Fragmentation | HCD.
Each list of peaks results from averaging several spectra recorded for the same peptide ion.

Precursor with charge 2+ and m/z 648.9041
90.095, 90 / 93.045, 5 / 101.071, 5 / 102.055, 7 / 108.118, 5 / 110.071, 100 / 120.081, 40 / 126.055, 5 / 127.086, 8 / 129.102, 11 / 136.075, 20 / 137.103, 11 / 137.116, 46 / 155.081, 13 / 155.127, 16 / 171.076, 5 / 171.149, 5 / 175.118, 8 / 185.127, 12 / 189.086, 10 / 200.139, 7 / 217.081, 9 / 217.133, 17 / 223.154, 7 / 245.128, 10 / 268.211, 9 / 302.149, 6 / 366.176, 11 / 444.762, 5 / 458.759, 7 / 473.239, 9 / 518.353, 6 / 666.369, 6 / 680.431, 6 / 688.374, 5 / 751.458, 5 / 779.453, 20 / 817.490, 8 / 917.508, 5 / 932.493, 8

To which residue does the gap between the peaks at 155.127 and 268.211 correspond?
The observed gap, 113.084, agrees with the residue mass of leucine or isoleucine (L/I), 113.084.

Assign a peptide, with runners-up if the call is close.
{"K(+8)GPFIDLHLLK(+8)": "99%"}

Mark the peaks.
[(110.07, "immonium H"), (137.12, "y1-H2O"), (120.08, "immonium F"), (779.45, "b7"), (155.13, "y1"), (366.18, "DLH internal"), (268.21, "y2"), (473.24, "PFID internal"), (458.76, "b8++"), (666.37, "b6"), (302.15, "GPF internal"), (518.35, "y4"), (751.46, "a7")]

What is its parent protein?
Small ribosomal subunit protein uS19 (rpsS, P0A7U3), residues 7 to 17.

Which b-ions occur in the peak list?
b6, b7 and b8.

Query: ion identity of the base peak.
The signal at m/z 110.071 is annotated immonium H: the immonium ion of histidine.

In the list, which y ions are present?
y1, y2 and y4.